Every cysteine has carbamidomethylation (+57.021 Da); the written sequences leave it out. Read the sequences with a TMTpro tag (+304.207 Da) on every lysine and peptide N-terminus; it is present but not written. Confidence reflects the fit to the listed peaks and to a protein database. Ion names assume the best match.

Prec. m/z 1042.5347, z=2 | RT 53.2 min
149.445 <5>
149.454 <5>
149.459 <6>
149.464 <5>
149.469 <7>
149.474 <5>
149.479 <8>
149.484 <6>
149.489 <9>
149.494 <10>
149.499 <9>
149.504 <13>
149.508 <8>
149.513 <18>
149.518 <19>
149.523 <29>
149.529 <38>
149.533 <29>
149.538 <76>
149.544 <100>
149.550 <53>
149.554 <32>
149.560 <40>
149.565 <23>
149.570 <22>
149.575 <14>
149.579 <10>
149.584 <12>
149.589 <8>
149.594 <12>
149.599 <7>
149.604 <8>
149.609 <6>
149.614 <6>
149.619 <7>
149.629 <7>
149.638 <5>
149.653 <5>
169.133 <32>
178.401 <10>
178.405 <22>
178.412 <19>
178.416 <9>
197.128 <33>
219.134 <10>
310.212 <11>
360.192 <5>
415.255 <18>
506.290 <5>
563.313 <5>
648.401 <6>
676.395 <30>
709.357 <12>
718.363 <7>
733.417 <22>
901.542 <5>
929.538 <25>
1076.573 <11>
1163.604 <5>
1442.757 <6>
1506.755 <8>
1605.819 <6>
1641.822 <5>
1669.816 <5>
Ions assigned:
219.134	y2
415.255	y4
506.290	b2
563.313	b3
676.395	b4
733.417	b5
929.538	b7
1076.573	b8
1163.604	b9
1506.755	b13
1669.816	b14
1442.757	b13-64
1605.819	b14-64
648.401	a4
901.542	a7
1641.822	a14
Likeliest peptide: SNGLGPVM(+15.99)SGNTAYPVIS [fairly high, 90%]
PTMs: oxidation on M8 | Elemental formula: C84[13C]7H147N21[15N]2O30S | Theoretical neutral mass: 2083.0580 Da | Bonds covered: 10 of 17 | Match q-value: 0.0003 | Species: Homo sapiens | Residues whose order the peaks leave open: S1-N2, P6-V7, G10-A13, P15-V16, I17-S18

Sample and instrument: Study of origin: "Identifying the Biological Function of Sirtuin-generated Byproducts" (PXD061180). The analysed material came from Homo sapiens. The study asks whether O-acetyl-ADP-ribose, a byproduct of sirtuin deacetylation, and related metabolites bind proteins. HCT116 cell lysates were treated with water or each metabolite, heated over a temperature gradient, and the soluble proteome was quantified in one TMTpro multiplex using a proteome integral solubility (PISA) assay. The runs are basic reversed-phase fractions of that single multiplex. Experimental condition: strain: HCT116; material: cell lysate; extract: soluble fraction after 48-58 °C heat gradient; multiplexed treatments: water control, O-acetyl-ADP-ribose, ADP-ribose, nicotinamide, NAD, AMP (1 mM each). enzyme=trypsin. MS2 spectra: HCD, acquired on Orbitrap Fusion Lumos.